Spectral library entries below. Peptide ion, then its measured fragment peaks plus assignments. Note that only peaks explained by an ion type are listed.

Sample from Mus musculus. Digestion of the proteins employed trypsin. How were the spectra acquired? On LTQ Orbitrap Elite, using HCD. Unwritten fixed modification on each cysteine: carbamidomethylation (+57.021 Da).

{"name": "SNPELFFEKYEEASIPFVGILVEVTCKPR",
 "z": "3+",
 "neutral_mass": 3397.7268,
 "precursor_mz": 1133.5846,
 "peakList": [[202.081, 13, "b2"], [217.133, 33, "internal PF-CO"], [227.102, 15, "internal PE"], [245.128, 48, "internal PF"], [272.171, 20, "y2"], [340.187, 15, "internal PEL"], [344.197, 28, "internal PFV"], [401.219, 33, "internal PFVG"], [428.178, 16, "b4"], [514.302, 24, "internal PFVGI"], [541.263, 16, "b5"], [627.388, 16, "internal PFVGIL"], [636.360, 13, "y11++"], [661.345, 24, "y5"], [685.897, 11, "y12++"], [688.329, 16, "b6"], [757.345, 13, "b12++"], [760.414, 30, "y6"], [807.957, 79, "y14++"], [808.457, 88, "y14++ isotope"], [827.377, 30, "b14-H2O++"], [836.389, 12, "b14++"], [889.456, 51, "y7"], [988.525, 70, "y8"], [1101.609, 74, "y9"], [1214.694, 16, "y10"], [1271.716, 83, "y11"], [1370.783, 19, "y12"], [1384.647, 11, "b11"], [1614.906, 88, "y14"], [1615.908, 100, "y14 isotope"], [1653.758, 13, "b14-H2O"], [1766.837, 19, "b15-H2O"], [1784.844, 18, "b15"], [1785.838, 23, "b15 isotope"]]}
Estimated confidence: almost certain, 99%

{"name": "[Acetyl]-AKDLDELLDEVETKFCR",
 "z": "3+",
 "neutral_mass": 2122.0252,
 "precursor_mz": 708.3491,
 "peakList": [[120.080, 100, "imm(F)"], [357.174, 42, "b3"], [470.245, 36, "y7++"], [482.213, 35, "y3"], [592.274, 23, "y9++"], [670.658, 46, "y16+++"], [702.341, 25, "prec-H2O+++"], [711.357, 35, "y5"], [769.872, 28, "y12++"], [827.393, 57, "y13++"], [840.393, 64, "y6"], [883.923, 63, "y14++"], [884.423, 96, "y14++ isotope"], [941.440, 69, "y15++"], [1183.527, 40, "y9"]]}
Estimated confidence: almost certain, 99%